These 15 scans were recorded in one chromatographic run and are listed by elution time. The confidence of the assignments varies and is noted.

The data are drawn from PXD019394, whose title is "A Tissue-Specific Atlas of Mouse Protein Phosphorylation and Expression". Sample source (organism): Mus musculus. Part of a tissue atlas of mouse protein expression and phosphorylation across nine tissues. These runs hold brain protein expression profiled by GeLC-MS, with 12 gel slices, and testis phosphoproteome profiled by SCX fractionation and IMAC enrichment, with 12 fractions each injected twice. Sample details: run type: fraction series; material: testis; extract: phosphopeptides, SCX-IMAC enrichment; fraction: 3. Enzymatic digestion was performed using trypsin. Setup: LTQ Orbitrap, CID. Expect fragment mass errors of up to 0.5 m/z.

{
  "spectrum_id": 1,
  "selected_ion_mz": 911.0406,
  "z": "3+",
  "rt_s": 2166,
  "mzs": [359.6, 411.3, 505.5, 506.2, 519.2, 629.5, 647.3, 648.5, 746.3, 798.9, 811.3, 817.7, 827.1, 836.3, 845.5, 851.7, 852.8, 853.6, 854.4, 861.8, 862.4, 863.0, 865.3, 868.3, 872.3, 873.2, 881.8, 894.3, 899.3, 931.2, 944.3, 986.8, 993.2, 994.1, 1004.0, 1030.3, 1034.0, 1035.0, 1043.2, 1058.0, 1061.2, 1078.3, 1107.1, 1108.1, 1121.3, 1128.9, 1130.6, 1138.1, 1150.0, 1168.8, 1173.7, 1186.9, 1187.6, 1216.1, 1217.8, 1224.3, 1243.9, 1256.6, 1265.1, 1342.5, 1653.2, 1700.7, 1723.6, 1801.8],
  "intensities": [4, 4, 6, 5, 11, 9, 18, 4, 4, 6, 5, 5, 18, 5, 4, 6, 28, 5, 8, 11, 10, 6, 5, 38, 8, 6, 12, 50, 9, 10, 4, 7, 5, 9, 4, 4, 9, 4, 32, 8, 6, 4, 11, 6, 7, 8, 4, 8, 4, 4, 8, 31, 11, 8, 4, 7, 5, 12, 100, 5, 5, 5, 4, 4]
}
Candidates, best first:
1) ITGLSSGGAGAS[Phospho]DDEDSAEGQVQC[Carbamidomethyl]RPS | 30%
2) ITGLSSGGAGASDDEDS[Phospho]AEGQVQC[Carbamidomethyl]RPS | 25%
3) ITGLSS[Phospho]GGAGASDDEDSAEGQVQC[Carbamidomethyl]RPS | 20%
4) ITGLS[Phospho]SGGAGASDDEDSAEGQVQC[Carbamidomethyl]RPS | 10%
Annotation (best match): 519.2 y4, 647.3 y5, 648.5 y5 iso1, 746.3 y6, 836.3 b18++, 851.7 b19-H3PO4++, 854.4 b11-H2O, 872.3 b11, 873.2 b11 iso1, 881.8 y16-H3PO4++, 931.2 y8, 944.3 b21-H3PO4++, 994.1 b22-H3PO4++ or y18++, 1034.0 b22-H2O++, 1043.2 b22++, 1058.0 b23-H3PO4++, 1107.1 b23++, 1130.6 y22++, 1138.1 b24-H3PO4++, 1173.7 y23++, 1186.9 b24++, 1216.1 b25-H3PO4++, 1265.1 b25++

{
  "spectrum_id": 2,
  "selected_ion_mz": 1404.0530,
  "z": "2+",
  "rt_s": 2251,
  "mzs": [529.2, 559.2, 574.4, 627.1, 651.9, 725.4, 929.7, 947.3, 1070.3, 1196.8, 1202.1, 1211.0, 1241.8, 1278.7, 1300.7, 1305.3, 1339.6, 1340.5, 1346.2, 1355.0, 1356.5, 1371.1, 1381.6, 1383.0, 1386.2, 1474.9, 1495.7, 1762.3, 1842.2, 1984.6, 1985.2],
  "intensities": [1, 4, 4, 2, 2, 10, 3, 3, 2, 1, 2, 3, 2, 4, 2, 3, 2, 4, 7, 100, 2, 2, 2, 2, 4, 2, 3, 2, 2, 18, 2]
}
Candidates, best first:
1) [Acetyl]-MDRNPS[Phospho]PPPPTC[Carbamidomethyl]GSEDEEDLGGGDR | 85%
Annotation: 559.2 b4, 574.4 y6, 725.4 b6-H3PO4, 947.3 y9, 1278.7 y12, 1355.0 p-H3PO4++, 1495.7 y14, 1984.6 y19

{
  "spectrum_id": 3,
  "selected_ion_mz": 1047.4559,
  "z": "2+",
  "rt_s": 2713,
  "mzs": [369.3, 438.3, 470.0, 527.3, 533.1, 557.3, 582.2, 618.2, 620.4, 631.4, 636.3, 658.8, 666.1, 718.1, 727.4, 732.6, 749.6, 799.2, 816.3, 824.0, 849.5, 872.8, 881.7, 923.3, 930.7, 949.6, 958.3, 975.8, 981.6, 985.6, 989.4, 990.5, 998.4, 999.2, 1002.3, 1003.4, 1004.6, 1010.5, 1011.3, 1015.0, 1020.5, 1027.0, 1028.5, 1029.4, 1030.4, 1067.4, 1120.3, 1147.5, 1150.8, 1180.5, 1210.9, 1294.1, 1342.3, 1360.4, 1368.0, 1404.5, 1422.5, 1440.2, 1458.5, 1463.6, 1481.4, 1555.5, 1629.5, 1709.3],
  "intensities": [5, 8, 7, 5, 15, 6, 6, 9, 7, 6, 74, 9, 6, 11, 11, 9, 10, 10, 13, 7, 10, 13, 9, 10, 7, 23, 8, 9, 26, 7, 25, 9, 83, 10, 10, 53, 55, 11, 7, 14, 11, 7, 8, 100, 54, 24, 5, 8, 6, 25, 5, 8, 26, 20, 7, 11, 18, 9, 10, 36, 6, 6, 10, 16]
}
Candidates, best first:
1) SFDNS[Phospho]PGELGSSSLPTAGYK | 85%
2) S[Phospho]FDNSPGELGSSSLPTAGYK | 15%
Annotation (best match): 438.3 y4, 533.1 b5-H3PO4, 618.2 y6-H2O, 636.3 y6, 732.6 y15++, 749.6 y7, 816.3 b8-H3PO4, 824.0 y17-H3PO4++, 872.8 y17++, 923.3 y9, 930.7 y18++, 998.4 p-H3PO4++, 1010.5 y10, 1011.3 y10 iso1, 1067.4 y11, 1180.5 y12, 1360.4 b14-H3PO4, 1458.5 b14, 1463.6 y15, 1555.5 b15, 1629.5 b17-H3PO4

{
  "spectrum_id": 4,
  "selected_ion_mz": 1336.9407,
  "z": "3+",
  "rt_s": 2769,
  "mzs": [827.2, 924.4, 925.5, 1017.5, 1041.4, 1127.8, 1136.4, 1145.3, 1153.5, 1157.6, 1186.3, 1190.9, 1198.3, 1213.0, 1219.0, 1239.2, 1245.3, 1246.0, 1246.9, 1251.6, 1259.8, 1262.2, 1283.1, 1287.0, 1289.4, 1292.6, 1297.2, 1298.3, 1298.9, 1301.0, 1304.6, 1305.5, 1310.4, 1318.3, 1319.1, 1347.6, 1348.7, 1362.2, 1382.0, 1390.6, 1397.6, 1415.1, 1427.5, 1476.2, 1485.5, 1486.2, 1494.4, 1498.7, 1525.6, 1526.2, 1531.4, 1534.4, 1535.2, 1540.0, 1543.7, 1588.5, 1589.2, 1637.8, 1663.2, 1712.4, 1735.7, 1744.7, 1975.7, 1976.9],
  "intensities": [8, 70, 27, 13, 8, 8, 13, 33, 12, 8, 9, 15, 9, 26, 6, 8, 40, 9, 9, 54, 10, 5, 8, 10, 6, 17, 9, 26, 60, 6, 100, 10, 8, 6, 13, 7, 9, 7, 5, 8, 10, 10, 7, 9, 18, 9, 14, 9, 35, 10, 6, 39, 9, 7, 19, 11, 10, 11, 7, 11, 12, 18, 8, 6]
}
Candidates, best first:
1) GAEPS[Phospho]PGGTPQPSRPGS[Phospho]PTGPPEVITEDTQPPQLGQER | 55%
2) GAEPS[Phospho]PGGTPQPS[Phospho]RPGSPTGPPEVITEDTQPPQLGQER | 10%
3) GAEPSPGGT[Phospho]PQPSRPGS[Phospho]PTGPPEVITEDTQPPQLGQER | 10%
4) GAEPS[Phospho]PGGT[Phospho]PQPSRPGSPTGPPEVITEDTQPPQLGQER | 5%
Annotation (best match): 924.4 y8, 925.5 y8 iso1, 1017.5 y18++, 1041.4 b11-H2O, 1145.3 y21++, 1153.5 y10, 1251.6 y35+++ or y11-NH3, 1304.6 p-H3PO4+++, 1362.2 b27-H2O++, 1397.6 y12, 1427.5 y26++, 1476.2 y27++, 1494.4 b30-H3PO4++, 1498.7 y13, 1525.6 a16, 1534.4 b30-H2O++, 1540.0 y28++, 1588.5 y29++, 1744.7 y33++, 1975.7 b20, 1976.9 b20 iso1

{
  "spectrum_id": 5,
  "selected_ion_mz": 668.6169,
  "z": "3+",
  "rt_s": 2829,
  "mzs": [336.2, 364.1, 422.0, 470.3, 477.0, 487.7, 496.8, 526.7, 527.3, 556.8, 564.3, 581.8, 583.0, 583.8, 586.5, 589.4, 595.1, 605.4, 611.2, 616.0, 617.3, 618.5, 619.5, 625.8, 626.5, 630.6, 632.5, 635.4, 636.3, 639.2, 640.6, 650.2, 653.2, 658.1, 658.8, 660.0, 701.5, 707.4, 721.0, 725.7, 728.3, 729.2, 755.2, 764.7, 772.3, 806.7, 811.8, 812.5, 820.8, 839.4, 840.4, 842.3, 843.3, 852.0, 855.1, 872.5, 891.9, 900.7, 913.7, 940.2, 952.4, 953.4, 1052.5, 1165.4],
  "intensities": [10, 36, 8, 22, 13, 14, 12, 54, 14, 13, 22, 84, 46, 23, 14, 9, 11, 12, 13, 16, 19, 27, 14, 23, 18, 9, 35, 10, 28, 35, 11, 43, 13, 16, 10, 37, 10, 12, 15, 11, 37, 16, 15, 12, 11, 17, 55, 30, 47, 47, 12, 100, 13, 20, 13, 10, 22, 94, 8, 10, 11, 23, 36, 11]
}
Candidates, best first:
1) [Gln->pyro-Glu]-QHSS[Phospho]PQNPLLDC[Carbamidomethyl]SLC[Carbamidomethyl]GK | 90%
2) [Gln->pyro-Glu]-QHS[Phospho]SPQNPLLDC[Carbamidomethyl]SLC[Carbamidomethyl]GK | 10%
Annotation (best match): 336.2 b3, 364.1 y3, 470.3 b8++, 477.0 y8++, 526.7 b9++, 564.3 y5, 581.8 y10++, 636.3 p-H3PO4+++, 639.2 y11++, 721.0 b12++, 728.3 b6, 729.2 b6 iso1, 820.8 b14++, 839.4 y7, 840.4 y7 iso1, 842.3 b7, 843.3 b7 iso1, 852.0 b15-H3PO4++, 891.9 b15-H2O++, 900.7 b15++, 952.4 y8, 1052.5 b9

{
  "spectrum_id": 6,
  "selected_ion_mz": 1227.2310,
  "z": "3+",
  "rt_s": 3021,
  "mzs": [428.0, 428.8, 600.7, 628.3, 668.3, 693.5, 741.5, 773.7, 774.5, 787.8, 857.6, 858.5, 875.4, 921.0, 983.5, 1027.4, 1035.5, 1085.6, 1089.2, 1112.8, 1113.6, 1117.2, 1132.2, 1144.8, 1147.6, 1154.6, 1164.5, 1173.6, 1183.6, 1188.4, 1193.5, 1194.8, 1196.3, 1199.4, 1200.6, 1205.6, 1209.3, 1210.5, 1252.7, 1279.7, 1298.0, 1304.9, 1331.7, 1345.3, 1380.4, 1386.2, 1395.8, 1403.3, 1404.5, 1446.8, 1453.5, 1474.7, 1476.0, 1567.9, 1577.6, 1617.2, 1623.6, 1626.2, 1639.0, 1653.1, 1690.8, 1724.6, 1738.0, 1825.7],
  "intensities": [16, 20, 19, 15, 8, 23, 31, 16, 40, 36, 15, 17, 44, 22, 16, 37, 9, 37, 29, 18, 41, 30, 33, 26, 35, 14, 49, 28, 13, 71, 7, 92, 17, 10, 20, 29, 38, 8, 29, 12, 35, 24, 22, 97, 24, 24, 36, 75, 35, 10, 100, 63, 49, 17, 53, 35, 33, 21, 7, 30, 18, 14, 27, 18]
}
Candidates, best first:
1) VAEFNNVTPLS[Phospho]EEEVTS[Phospho]VKDMSPSAETEAPLAK | 45%
2) VAEFNNVTPLSEEEVT[Phospho]S[Phospho]VKDMSPSAETEAPLAK | 35%
3) VAEFNNVTPLS[Phospho]EEEVT[Phospho]SVKDMSPSAETEAPLAK | 10%
Annotation (best match): 600.7 y12++, 628.3 y6, 774.5 b7, 787.8 y15++, 858.5 y8, 875.4 b8, 1085.6 b10 or y20++, 1113.6 y11, 1154.6 b11-H3PO4, 1183.6 y12-NH3, 1194.8 p-H3PO4+++, 1200.6 y12, 1205.6 y22-H2O++, 1252.7 b11, 1298.0 y23++, 1331.7 y13, 1403.3 y25++, 1446.8 y14, 1453.5 y26++, 1476.0 b26++, 1577.6 b29-H3PO4++, 1617.2 y29++, 1626.2 b30-H3PO4++, 1690.8 y30++

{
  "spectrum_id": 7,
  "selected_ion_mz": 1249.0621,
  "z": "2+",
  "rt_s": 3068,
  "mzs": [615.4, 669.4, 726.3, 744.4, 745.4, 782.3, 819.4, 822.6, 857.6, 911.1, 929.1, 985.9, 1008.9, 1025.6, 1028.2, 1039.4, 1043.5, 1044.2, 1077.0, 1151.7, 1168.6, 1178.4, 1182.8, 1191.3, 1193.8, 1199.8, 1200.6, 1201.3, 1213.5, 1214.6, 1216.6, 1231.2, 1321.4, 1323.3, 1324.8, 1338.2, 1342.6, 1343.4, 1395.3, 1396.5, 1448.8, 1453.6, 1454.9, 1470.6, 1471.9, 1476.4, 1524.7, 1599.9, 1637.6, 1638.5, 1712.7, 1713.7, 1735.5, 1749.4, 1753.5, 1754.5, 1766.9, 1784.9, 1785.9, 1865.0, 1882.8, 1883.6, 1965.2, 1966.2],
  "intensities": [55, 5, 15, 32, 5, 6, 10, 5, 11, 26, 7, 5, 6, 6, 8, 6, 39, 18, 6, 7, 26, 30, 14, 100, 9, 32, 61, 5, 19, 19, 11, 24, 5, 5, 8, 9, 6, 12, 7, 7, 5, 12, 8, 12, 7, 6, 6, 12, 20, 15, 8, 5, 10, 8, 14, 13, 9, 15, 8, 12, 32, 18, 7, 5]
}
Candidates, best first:
1) GSAEGTS[Phospho]DLEQEGLGEIEPTEIR | 40%
2) GSAEGT[Phospho]SDLEQEGLGEIEPTEIR | 35%
3) GS[Phospho]AEGTSDLEQEGLGEIEPTEIR | 10%
Annotation (best match): 615.4 y5, 726.3 y6-H2O, 744.4 y6, 745.4 y6 iso1, 857.6 y7, 1025.6 y9-H2O, 1028.2 y19-H3PO4++, 1039.4 y18-H2O++, 1043.5 y9, 1077.0 y19++, 1199.8 p-H3PO4++, 1213.5 y11, 1323.3 b13-H2O, 1342.6 y12, 1453.6 y13-NH3, 1470.6 y13, 1599.9 y14, 1712.7 y15, 1713.7 y15 iso1, 1735.5 b17-H2O, 1753.5 b17, 1754.5 b17 iso1, 1882.8 b18, 1883.6 b18 iso1

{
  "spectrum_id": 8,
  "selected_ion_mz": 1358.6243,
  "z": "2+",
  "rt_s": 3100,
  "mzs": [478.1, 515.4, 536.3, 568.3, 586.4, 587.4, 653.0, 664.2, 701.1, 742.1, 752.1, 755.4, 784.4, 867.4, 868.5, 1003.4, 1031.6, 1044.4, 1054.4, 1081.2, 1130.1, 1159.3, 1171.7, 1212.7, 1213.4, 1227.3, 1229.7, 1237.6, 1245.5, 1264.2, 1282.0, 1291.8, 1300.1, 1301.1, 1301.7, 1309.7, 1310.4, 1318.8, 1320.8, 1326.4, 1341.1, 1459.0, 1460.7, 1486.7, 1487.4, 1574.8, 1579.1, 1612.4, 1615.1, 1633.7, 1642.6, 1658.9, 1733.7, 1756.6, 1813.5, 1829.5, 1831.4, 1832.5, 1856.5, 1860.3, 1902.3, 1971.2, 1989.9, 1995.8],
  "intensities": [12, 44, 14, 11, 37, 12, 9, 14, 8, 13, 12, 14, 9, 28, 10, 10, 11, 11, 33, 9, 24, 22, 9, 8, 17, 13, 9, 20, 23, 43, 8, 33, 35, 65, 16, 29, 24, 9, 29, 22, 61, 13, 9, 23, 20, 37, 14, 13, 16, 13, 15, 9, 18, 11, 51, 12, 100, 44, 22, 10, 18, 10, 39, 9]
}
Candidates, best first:
1) LILTDNGSAPTFC[Carbamidomethyl]S[Phospho]DDEDVAPLSAK | 90%
Annotation: 515.4 y5, 568.3 y6-H2O, 586.4 y6, 587.4 y6 iso1, 867.4 b9-H2O or y16-H3PO4++, 1044.4 y10, 1081.2 y20++, 1212.7 b12-H2O, 1245.5 y23++, 1309.7 p-H3PO4++, 1326.4 y12, 1486.7 y13, 1574.8 b15-H3PO4, 1633.7 y14, 1733.7 y16-H3PO4, 1831.4 y16, 1832.5 y16 iso1, 1989.9 y18

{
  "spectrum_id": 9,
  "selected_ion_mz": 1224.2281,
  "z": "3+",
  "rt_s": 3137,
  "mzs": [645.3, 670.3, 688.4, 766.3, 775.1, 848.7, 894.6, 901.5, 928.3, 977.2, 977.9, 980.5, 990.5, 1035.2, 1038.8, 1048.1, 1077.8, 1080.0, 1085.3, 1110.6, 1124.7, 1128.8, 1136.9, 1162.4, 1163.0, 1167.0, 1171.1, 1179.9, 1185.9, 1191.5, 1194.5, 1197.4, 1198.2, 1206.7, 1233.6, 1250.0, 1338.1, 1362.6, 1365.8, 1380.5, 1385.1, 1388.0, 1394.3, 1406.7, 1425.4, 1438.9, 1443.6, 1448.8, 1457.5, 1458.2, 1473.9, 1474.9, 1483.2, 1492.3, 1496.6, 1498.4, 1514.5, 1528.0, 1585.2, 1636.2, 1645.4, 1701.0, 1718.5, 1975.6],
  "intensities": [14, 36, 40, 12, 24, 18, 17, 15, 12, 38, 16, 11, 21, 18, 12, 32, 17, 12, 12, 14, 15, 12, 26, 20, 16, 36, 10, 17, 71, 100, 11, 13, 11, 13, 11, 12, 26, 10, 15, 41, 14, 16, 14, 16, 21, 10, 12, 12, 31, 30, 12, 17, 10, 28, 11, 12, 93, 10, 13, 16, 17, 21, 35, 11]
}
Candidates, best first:
1) S[Phospho]LS[Phospho]PVLPAAHGSAPASDPC[Carbamidomethyl]FPAPSPAPAATPPEAFK | 90%
Annotation: 688.4 y6, 928.3 y18++, 977.2 y19++, 1077.8 y21++, 1110.6 b21++, 1136.9 b22-H2O++, 1162.4 y23++ or a11, 1191.5 p-H3PO4+++, 1194.5 b23++, 1197.4 y24++, 1338.1 y27++, 1362.6 y14-H2O, 1380.5 y14, 1457.5 y30++, 1483.2 b30-H2O++, 1492.3 b30++, 1514.5 y31++, 1718.5 b17, 1975.6 b19

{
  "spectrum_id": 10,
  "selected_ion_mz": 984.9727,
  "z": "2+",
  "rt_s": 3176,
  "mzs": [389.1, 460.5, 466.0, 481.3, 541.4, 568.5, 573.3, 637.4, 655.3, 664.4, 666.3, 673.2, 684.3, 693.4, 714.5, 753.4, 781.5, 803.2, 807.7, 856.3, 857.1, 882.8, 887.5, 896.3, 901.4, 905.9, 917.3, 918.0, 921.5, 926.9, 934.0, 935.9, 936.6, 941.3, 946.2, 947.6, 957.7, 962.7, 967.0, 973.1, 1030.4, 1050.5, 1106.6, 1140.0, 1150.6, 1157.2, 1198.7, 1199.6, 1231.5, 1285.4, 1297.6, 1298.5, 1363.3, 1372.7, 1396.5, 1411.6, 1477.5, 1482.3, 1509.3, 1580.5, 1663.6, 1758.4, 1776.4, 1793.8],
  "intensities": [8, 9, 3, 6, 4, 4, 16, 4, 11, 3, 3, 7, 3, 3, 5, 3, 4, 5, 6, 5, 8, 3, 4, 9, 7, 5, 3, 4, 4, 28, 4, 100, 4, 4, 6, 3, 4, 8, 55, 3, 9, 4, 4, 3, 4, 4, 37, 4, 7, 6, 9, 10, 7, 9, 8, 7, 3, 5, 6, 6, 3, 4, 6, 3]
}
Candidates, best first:
1) ASVGS[Phospho]DSSPAEQTVLATLR | 90%
2) ASVGSDS[Phospho]SPAEQTVLATLR | 5%
Annotation (best match): 389.1 y3, 460.5 y4, 573.3 y5, 655.3 y6-NH3, 666.3 b7-H2O, 673.2 b8-H3PO4, 684.3 b7, 856.3 y16++, 901.4 y8, 905.9 y17++, 935.9 p-H3PO4++, 1030.4 y9, 1198.7 y11, 1297.6 b13, 1298.5 b14-H3PO4, 1372.7 y13, 1396.5 b14, 1411.6 b15-H3PO4, 1580.5 b16, 1663.6 b17-H2O, 1793.8 y17-NH3

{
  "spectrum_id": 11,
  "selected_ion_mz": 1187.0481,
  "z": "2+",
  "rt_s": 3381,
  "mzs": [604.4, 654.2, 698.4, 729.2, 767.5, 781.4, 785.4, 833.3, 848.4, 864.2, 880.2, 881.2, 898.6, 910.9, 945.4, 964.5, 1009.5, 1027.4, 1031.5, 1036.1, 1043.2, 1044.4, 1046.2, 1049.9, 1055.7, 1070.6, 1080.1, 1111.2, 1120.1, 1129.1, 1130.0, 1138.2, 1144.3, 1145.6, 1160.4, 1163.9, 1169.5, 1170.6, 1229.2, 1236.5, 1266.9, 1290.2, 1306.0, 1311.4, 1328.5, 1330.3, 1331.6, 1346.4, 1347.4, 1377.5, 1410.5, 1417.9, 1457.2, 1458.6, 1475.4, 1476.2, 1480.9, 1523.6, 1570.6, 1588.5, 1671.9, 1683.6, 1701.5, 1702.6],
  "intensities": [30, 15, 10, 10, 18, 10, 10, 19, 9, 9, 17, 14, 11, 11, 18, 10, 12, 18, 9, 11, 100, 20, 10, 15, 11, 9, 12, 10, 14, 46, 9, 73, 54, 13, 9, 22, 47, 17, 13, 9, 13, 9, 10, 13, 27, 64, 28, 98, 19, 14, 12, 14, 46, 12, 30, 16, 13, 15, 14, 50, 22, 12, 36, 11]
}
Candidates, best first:
1) TLQDLTLIESDTPLMDS[Phospho]GSEK | 60%
2) TLQDLTLIESDTPLMDSGS[Phospho]EK | 40%
Annotation (best match): 654.2 b6-H2O, 785.4 b7, 833.3 y7, 848.4 y8-H3PO4, 880.2 b8-H2O, 898.6 b8, 945.4 y9-H3PO4, 1009.5 b9-H2O, 1027.4 b9, 1043.2 y9, 1044.4 y9 iso1, 1046.2 y10-H3PO4, 1080.1 y19++, 1138.2 p-H3PO4++, 1144.3 y10, 1330.3 b12, 1346.4 y12, 1347.4 y12 iso1, 1377.5 y13-H3PO4, 1475.4 y13, 1588.5 y14, 1671.9 b15, 1683.6 y15-H2O, 1701.5 y15, 1702.6 y15 iso1

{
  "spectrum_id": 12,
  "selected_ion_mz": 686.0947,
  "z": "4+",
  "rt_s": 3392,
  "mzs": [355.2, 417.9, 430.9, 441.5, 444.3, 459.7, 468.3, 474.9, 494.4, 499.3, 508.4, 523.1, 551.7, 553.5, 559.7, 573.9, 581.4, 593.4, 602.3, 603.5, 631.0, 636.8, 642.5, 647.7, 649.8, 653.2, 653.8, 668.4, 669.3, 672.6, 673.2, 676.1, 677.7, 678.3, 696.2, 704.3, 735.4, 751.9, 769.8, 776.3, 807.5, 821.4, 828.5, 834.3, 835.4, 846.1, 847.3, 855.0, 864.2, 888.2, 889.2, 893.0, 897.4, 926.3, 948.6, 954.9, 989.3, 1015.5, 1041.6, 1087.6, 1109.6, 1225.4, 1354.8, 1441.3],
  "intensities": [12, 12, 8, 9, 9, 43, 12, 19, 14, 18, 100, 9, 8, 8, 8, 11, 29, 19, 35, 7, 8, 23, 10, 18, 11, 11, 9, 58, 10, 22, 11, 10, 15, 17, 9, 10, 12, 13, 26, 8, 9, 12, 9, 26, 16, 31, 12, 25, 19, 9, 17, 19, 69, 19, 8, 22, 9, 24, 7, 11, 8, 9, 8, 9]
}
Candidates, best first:
1) TPGVLLPGVGGPSAFGMTSPPPPTS[Phospho]PSR | 75%
2) TPGVLLPGVGGPSAFGMTSPPPPTSPS[Phospho]R | 15%
3) TPGVLLPGVGGPSAFGMTSPPPPT[Phospho]SPSR | 10%
Annotation (best match): 355.2 b4, 459.7 y8++ or y9-H3PO4++, 468.3 b5, 508.4 y9++, 551.7 y10++, 581.4 b6, 602.3 b14++, 676.1 b15++, 678.3 b7, 704.3 b16++, 735.4 b8, 769.8 y14++ or b17++, 821.4 y7, 834.3 b9, 835.4 b9 iso1, 855.0 b19-H2O++, 864.2 b19++, 897.4 y17++, 926.3 y18++, 948.6 b11, 954.9 y19++ or y20-H3PO4++, 1015.5 y9

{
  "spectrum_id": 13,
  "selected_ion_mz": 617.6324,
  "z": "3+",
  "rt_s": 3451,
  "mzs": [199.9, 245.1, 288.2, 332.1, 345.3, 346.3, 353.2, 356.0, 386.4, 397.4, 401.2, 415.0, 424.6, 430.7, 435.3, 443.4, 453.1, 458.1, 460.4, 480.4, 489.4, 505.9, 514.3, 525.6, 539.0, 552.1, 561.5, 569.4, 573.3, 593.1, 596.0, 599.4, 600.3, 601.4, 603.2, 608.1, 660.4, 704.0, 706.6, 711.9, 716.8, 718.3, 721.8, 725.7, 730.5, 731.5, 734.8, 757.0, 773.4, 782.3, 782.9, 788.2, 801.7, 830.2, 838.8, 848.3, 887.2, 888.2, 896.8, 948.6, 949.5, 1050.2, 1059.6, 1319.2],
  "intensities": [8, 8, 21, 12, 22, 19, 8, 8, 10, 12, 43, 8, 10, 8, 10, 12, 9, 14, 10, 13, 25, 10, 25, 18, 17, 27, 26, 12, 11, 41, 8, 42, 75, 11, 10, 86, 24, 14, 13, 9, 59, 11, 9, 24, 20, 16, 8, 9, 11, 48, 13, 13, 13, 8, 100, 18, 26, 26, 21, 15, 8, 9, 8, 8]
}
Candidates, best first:
1) GPS[Phospho]PETGAAAMAESIIIR | 90%
2) GPSPET[Phospho]GAAAMAESIIIR | 10%
Annotation (best match): 288.2 y2, 401.2 y3, 424.6 b9++, 460.4 b10++, 514.3 y4, 525.6 b11++, 561.5 b12++, 573.3 y11++, 593.1 y12-H2O++, 601.4 y5, 608.1 b7-H3PO4, 660.4 b14-H2O++, 716.8 y14++ or b15-H2O++, 725.7 b15++, 730.5 y6, 773.4 b16-H2O++, 782.3 b16++, 838.8 b17++, 848.3 b9

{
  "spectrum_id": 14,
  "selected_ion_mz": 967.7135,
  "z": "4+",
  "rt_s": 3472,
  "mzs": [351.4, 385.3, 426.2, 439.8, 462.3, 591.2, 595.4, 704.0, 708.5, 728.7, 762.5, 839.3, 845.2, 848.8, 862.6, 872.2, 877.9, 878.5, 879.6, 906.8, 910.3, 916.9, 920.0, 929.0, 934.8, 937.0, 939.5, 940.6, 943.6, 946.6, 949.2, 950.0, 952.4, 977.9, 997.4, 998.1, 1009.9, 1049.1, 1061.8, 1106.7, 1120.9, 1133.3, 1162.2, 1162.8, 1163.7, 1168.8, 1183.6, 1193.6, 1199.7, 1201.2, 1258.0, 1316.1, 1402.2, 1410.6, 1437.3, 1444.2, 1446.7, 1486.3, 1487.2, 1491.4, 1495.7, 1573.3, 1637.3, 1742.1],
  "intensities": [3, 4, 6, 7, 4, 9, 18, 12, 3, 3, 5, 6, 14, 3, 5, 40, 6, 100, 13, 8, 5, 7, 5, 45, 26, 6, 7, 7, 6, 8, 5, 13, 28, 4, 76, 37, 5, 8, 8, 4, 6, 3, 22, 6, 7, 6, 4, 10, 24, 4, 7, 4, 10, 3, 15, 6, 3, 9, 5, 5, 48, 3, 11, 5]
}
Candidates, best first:
1) ETGGT[Phospho]YPPSPPPHSS[Phospho]PTPAATVAATVSTAVPGEPLLPR | 15%
2) ETGGTYPPS[Phospho]PPPHSS[Phospho]PTPAATVAATVSTAVPGEPLLPR | 10%
3) ET[Phospho]GGTYPPSPPPHSS[Phospho]PTPAATVAATVSTAVPGEPLLPR | 10%
4) ETGGT[Phospho]YPPSPPPHSSPT[Phospho]PAATVAATVSTAVPGEPLLPR | 5%
Annotation (best match): 385.3 y3, 595.4 y5, 878.5 y8, 879.6 y8 iso1, 929.0 y28-H2O+++, 934.8 y28+++, 952.4 y20-H2O++ or b9-H2O, 977.9 y9, 1009.9 y21++, 1163.7 b12-H3PO4, 1437.3 b29-H2O++ or y14, 1742.1 y35-H3PO4++

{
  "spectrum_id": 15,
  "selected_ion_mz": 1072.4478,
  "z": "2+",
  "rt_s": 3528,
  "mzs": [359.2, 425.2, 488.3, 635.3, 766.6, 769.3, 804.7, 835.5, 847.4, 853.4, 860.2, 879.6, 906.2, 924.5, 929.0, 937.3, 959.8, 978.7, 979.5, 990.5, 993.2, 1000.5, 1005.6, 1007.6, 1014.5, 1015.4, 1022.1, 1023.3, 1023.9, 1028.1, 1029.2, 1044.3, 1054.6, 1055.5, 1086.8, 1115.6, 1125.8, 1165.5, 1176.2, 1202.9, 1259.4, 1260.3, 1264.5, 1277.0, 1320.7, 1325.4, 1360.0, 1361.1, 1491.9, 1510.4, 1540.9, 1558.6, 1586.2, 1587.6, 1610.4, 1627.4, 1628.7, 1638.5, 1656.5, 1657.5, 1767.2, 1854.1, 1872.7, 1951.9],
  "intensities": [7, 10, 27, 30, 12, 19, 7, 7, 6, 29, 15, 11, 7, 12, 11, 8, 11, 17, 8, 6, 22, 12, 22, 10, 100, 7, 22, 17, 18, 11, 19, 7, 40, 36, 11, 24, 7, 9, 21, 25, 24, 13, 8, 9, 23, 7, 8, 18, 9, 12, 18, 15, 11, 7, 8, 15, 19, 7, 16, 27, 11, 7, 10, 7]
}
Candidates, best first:
1) SAEIS[Phospho]SETGSDFSMFEALR | 55%
2) SAEISS[Phospho]ETGSDFSMFEALR | 30%
3) SAEISSET[Phospho]GSDFSMFEALR | 10%
Annotation (best match): 359.2 y3, 488.3 y4, 635.3 y5, 766.6 y6, 835.5 y7-H2O, 853.4 y7, 929.0 y16++, 1000.5 y8, 1023.9 p-H3PO4++, 1029.2 y18++ or b10, 1115.6 y9, 1259.4 y11, 1260.3 y11 iso1, 1558.6 b15-H3PO4, 1628.7 a15, 1638.5 b15-H2O, 1656.5 b15, 1951.9 b18-H2O